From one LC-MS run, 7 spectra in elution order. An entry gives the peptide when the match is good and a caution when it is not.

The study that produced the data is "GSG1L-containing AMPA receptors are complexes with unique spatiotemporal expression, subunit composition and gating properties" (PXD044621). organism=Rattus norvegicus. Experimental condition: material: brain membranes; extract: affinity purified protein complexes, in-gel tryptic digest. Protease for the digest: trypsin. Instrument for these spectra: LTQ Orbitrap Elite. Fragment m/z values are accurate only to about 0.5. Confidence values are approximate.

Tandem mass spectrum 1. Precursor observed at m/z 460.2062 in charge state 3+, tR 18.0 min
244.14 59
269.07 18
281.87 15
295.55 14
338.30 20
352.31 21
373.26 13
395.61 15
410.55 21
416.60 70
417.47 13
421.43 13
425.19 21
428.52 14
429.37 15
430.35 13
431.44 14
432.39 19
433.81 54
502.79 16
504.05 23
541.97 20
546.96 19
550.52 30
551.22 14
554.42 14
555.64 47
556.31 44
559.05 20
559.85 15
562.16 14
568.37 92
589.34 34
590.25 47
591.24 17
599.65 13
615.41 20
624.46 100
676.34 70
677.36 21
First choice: MHD[Dehydrated]SHLSSEEPK
How sure: 55%
Lower-ranked matches: MHDS[Dehydrated]HLSSEEPK, probability 30%
Localization is not certain.
Observed mass: 1377.597 Da
Fragment assignments for the first candidate:
244.14 59 y(2)
269.07 18 b(2)
281.87 15 ?
295.55 14 ?
338.30 20 ?
352.31 21 b(6)^2
373.26 13 y(3)
395.61 15 b(7)^2 or y(7)^2
410.55 21 ?
416.60 70 y(11)^3
417.47 13 ?
421.43 13 ?
425.19 21 a(4)
428.52 14 ?
429.37 15 ?
430.35 13 ?
431.44 14 ?
432.39 19 ?
433.81 54 ?
502.79 16 ?
504.05 23 ?
541.97 20 ?
546.96 19 ?
550.52 30 ?
551.22 14 ?
554.42 14 ?
555.64 47 y(10)^2
556.31 44 ?
559.05 20 ?
559.85 15 ?
562.16 14 ?
568.37 92 b(10)^2
589.34 34 y(5)
590.25 47 b(5)
591.24 17 b(5) iso1
599.65 13 ?
615.41 20 ?
624.46 100 y(11)^2
676.34 70 y(6)
677.36 21 y(6) iso1

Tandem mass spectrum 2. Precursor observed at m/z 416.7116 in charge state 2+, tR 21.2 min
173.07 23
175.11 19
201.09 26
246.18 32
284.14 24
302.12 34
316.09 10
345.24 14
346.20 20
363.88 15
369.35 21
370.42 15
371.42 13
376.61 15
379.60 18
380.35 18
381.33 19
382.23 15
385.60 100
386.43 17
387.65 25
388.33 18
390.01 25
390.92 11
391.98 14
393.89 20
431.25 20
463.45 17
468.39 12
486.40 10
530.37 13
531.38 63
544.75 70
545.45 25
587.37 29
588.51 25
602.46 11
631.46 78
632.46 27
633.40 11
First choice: [Formyl]-TTAEGVAR
How sure: 85%
Intensity explained: 25% | Backbone bonds with an ion: 6 of 7 | Observed mass: 831.409 Da | Residues whose order the peaks leave open: T1-T2
Fragment assignments:
173.07 23 ?
175.11 19 y(1)
201.09 26 ?
246.18 32 y(2)
284.14 24 b(3)-18
302.12 34 b(3)
316.09 10 ?
345.24 14 y(3)
346.20 20 ?
363.88 15 ?
369.35 21 ?
370.42 15 ?
371.42 13 ?
376.61 15 ?
379.60 18 ?
380.35 18 ?
381.33 19 ?
382.23 15 ?
385.60 100 ?
386.43 17 ?
387.65 25 ?
388.33 18 ?
390.01 25 ?
390.92 11 ?
391.98 14 ?
393.89 20 ?
431.25 20 b(4)
463.45 17 ?
468.39 12 ?
486.40 10 ?
530.37 13 ?
531.38 63 y(5)
544.75 70 ?
545.45 25 ?
587.37 29 b(6)
588.51 25 ?
602.46 11 y(6)
631.46 78 ?
632.46 27 ?
633.40 11 ?

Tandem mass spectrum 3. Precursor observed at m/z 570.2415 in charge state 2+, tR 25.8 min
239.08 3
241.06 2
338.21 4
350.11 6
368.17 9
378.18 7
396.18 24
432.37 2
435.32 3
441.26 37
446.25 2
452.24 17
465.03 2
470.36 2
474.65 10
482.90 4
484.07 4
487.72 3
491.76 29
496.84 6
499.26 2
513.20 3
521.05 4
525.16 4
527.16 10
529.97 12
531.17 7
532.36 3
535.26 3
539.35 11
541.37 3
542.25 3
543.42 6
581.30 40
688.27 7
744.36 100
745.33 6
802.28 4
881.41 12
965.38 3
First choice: [Formyl]-ETHYENYR
How sure: 90%
Intensity explained: 72% | Backbone bonds with an ion: 7 of 7 | Observed mass: 1138.468 Da | Residues whose order the peaks leave open: none
Fragment assignments:
239.08 3 ?
241.06 2 b(2)-18
338.21 4 y(2)
350.11 6 ?
368.17 9 a(3)
378.18 7 b(3)-18
396.18 24 b(3)
432.37 2 ?
435.32 3 ?
441.26 37 y(6)^2
446.25 2 ?
452.24 17 y(3)
465.03 2 ?
470.36 2 ?
474.65 10 ?
482.90 4 ?
484.07 4 ?
487.72 3 ?
491.76 29 y(7)^2
496.84 6 ?
499.26 2 ?
513.20 3 ?
521.05 4 ?
525.16 4 ?
527.16 10 ?
529.97 12 ?
531.17 7 ?
532.36 3 ?
535.26 3 ?
539.35 11 ?
541.37 3 b(4)-18
542.25 3 ?
543.42 6 ?
581.30 40 y(4)
688.27 7 b(5)
744.36 100 y(5)
745.33 6 y(5) iso1
802.28 4 b(6)
881.41 12 y(6)
965.38 3 b(7)

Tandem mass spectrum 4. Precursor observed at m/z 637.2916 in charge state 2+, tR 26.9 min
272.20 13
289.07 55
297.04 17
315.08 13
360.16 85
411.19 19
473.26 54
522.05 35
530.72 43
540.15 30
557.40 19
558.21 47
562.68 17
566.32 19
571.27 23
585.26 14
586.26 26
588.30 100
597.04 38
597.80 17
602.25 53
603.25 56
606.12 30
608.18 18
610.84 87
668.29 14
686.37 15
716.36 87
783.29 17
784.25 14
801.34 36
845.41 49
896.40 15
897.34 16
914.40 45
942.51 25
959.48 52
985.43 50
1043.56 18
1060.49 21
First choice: [Formyl]-NATNEQDLANR
How sure: 90%
Intensity explained: 71% | Backbone bonds with an ion: 9 of 10 | Observed mass: 1272.569 Da | Residues whose order the peaks leave open: N10-R11
Fragment assignments:
272.20 13 y(2)-17
289.07 55 y(2)
297.04 17 b(3)-18
315.08 13 b(3)
360.16 85 y(3)
411.19 19 b(4)-18
473.26 54 y(4)
522.05 35 ?
530.72 43 y(9)^2
540.15 30 b(5)-18
557.40 19 y(10)-18^2
558.21 47 b(5)
562.68 17 ?
566.32 19 y(10)^2
571.27 23 y(5)-17
585.26 14 ?
586.26 26 ?
588.30 100 y(5)
597.04 38 ?
597.80 17 ?
602.25 53 ?
603.25 56 ?
606.12 30 ?
608.18 18 ?
610.84 87 ?
668.29 14 b(6)-18
686.37 15 b(6)
716.36 87 y(6)
783.29 17 b(7)-18
784.25 14 ?
801.34 36 b(7)
845.41 49 y(7)
896.40 15 b(8)-18
897.34 16 b(8)-17
914.40 45 b(8)
942.51 25 y(8)-17
959.48 52 y(8)
985.43 50 b(9)
1043.56 18 y(9)-17
1060.49 21 y(9)

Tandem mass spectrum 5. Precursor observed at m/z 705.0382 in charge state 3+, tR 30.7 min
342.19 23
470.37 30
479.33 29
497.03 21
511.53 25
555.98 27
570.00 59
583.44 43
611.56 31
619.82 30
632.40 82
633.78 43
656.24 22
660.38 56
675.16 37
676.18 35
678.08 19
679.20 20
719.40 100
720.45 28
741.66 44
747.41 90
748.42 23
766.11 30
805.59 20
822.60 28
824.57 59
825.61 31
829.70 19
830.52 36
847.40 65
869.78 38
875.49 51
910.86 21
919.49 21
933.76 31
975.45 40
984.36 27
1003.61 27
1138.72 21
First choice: KAAAQLLQS[Formyl]QAQQSGAQQTK
How sure: 80%
Observed mass: 2112.093 Da
Fragment assignments:
342.19 23 b(4)
470.37 30 b(5)
479.33 29 ?
497.03 21 ?
511.53 25 ?
555.98 27 ?
570.00 59 b(11)^2
583.44 43 b(6)
611.56 31 ?
619.82 30 ?
632.40 82 y(6)
633.78 43 b(12)^2
656.24 22 ?
660.38 56 ?
675.16 37 ?
676.18 35 ?
678.08 19 ?
679.20 20 ?
719.40 100 y(7)
720.45 28 y(7) iso1
741.66 44 b(14)^2
747.41 90 ?
748.42 23 ?
766.11 30 y(14)^2
805.59 20 b(16)^2
822.60 28 y(15)^2
824.57 59 b(8)
825.61 31 b(8) iso1
829.70 19 ?
830.52 36 ?
847.40 65 y(8)
869.78 38 b(17)^2
875.49 51 ?
910.86 21 ?
919.49 21 ?
933.76 31 b(18)^2
975.45 40 y(9)
984.36 27 b(19)^2 or y(19)-18^2
1003.61 27 ?
1138.72 21 b(11)

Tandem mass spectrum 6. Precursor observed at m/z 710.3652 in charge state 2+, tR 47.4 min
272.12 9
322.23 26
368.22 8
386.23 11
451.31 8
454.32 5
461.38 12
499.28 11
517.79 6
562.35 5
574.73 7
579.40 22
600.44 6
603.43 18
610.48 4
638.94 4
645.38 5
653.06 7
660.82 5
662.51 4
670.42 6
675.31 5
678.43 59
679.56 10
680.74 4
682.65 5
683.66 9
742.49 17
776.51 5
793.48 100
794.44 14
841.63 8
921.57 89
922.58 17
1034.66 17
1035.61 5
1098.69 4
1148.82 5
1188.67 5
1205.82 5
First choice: [Formyl]-SVGNIKDVQEFR
How sure: 80%
Lower-ranked matches: S[Formyl]VGNIKDVQEFR, probability 5%
Localization is not certain.
Protein: Glutamate receptor 3 (Gria3, P19492) | Protein positions: 186-197 | Observed mass: 1418.716 Da
Fragment assignments for the first candidate:
272.12 9 b(3)
322.23 26 y(2)
368.22 8 b(4)-18
386.23 11 b(4)
451.31 8 y(3)
454.32 5 ?
461.38 12 y(7)^2
499.28 11 b(5)
517.79 6 y(8)^2
562.35 5 y(4)-17
574.73 7 ?
579.40 22 y(4)
600.44 6 ?
603.43 18 y(10)^2
610.48 4 b(6)-17
638.94 4 ?
645.38 5 ?
653.06 7 y(11)^2
660.82 5 ?
662.51 4 ?
670.42 6 ?
675.31 5 ?
678.43 59 y(5)
679.56 10 y(5) iso1
680.74 4 ?
682.65 5 ?
683.66 9 ?
742.49 17 b(7)
776.51 5 y(6)-17
793.48 100 y(6)
794.44 14 y(6) iso1
841.63 8 b(8)
921.57 89 y(7)
922.58 17 y(7) iso1
1034.66 17 y(8)
1035.61 5 y(8) iso1
1098.69 4 b(10)
1148.82 5 y(9)
1188.67 5 y(10)-17
1205.82 5 y(10)

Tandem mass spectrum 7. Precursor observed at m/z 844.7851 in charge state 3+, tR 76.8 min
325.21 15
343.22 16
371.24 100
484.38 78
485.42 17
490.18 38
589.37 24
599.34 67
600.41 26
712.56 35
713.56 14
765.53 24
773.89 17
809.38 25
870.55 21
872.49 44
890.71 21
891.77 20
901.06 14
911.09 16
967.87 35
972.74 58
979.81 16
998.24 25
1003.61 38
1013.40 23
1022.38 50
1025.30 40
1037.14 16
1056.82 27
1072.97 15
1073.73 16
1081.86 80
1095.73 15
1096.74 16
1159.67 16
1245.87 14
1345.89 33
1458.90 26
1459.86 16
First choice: [Formyl]-SLNFVSTLLQITMSEQLDLPVR
How sure: 85%
Intensity explained: 81% | Backbone bonds with an ion: 11 of 21 | Observed mass: 2531.333 Da | Residues whose order the peaks leave open: S1-N3, S6-L8, Q10-T12, S14-Q16, P20-R22
Fragment assignments:
325.21 15 b(3)-18
343.22 16 b(3)
371.24 100 y(3)
484.38 78 y(4)
485.42 17 y(4) iso1
490.18 38 b(4)
589.37 24 b(5)
599.34 67 y(5)
600.41 26 y(5) iso1
712.56 35 y(6)
713.56 14 y(6) iso1
765.53 24 y(13)^2
773.89 17 ?
809.38 25 ?
870.55 21 ?
872.49 44 b(8)-18
890.71 21 b(8)
891.77 20 ?
901.06 14 ?
911.09 16 b(16)^2
967.87 35 b(17)^2
972.74 58 y(17)^2
979.81 16 ?
998.24 25 ?
1003.61 38 b(9)
1013.40 23 y(18)-18^2
1022.38 50 y(18)^2
1025.30 40 b(18)^2
1037.14 16 ?
1056.82 27 y(9)
1072.97 15 ?
1073.73 16 ?
1081.86 80 b(19)^2
1095.73 15 y(19)^2
1096.74 16 ?
1159.67 16 ?
1245.87 14 ?
1345.89 33 b(12)
1458.90 26 b(13)-18
1459.86 16 b(13)-18 iso1